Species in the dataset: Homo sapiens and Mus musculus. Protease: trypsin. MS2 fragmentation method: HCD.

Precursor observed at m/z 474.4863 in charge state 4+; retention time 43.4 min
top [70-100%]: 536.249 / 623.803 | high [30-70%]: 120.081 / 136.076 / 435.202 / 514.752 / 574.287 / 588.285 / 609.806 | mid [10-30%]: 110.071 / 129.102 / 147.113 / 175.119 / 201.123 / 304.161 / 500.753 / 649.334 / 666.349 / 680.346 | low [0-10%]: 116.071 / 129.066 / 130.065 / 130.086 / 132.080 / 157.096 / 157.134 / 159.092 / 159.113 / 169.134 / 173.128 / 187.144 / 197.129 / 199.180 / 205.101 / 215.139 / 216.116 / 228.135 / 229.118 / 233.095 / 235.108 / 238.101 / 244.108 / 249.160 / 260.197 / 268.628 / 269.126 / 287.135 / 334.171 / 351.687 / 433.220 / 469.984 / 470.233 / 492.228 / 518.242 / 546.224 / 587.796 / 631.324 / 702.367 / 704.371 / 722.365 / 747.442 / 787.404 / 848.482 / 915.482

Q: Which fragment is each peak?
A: 120.08: immonium F, 136.08: immonium Y, 175.12: y1, 187.14: int. IT-CO, 197.13: int. IT-H2O, 205.10: int. TM-CO, 215.14: int. IT, 233.10: int. TM, 268.63: y4^2, 287.14: y2-NH3, 304.16: y2, 351.69: b5^2, 433.22: b6^2, 435.20: y3, 469.98: precursor-H2O^4, 470.23: precursor-NH3^4, 514.75: b7^2, 518.24: y4-H2O, 536.25: y4, 588.29: b8^2, 623.80: b9^2, 631.32: y5-H2O, 649.33: y5, 680.35: b10^2, 702.37: b5

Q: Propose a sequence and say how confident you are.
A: YPRREYYFAITMER
Confidence: confident, 99%
Could also be: none

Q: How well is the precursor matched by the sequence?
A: The mass error is -1.8 ppm, as the calculated m/z is 474.4872.

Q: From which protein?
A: Succinate--CoA ligase [ADP-forming] subunit beta, mitochondrial (SUCLA2, Q9P2R7, Homo sapiens), residues 162 to 175 (not unique: other genes encoding it, 1).